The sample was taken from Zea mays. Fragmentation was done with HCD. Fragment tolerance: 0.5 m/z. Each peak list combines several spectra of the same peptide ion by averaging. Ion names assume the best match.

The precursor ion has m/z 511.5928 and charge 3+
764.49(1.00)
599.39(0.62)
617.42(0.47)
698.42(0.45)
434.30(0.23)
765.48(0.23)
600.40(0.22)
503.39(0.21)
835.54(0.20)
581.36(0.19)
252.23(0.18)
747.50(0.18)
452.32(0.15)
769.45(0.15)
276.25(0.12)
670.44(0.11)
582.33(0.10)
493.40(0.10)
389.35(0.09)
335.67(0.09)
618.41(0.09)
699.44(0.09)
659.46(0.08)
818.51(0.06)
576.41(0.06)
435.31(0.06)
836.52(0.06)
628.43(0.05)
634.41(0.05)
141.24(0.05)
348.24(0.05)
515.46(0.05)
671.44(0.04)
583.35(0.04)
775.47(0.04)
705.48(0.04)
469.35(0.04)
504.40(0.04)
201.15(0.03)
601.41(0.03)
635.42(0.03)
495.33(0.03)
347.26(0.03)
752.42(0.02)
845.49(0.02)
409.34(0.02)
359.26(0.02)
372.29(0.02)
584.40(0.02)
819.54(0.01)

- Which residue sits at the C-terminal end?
  Arginine, written R.

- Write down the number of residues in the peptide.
  A total of 13 residues.

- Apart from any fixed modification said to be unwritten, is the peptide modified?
  Yes. Modification(s): oxidation on M5.

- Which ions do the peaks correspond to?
  276.25 [y2]; 389.35 [y3]; 503.39 [y4]; 617.42 [y5]; 764.49 [y6]; 835.54 [y7]; 252.23 [b2]; 452.32 [b4]; 599.39 [b5]; 698.42 [b6]; 769.45 [b7]; 747.50 [y6-NH3]; 818.51 [y7-NH3]; 409.34 [y7-H2O++]; 347.26 [b3-H2O]; 348.24 [b3-NH3]; 434.30 [b4-H2O]; 581.36 [b5-H2O]; 752.42 [b7-NH3]; 504.40 [y4 13C]; 618.41 [y5 13C]; 699.44 [b6 13C]; 765.48 [y6 13C]; 819.54 [y7-NH3 13C]; 836.52 [y7 13C]

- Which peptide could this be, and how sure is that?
  NHLSM[Oxidation]VAFNNITR (prob. 99%)

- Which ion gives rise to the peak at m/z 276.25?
  The signal at m/z 276.25 corresponds to y2, namely the last 2 residues (TR), charge 1+.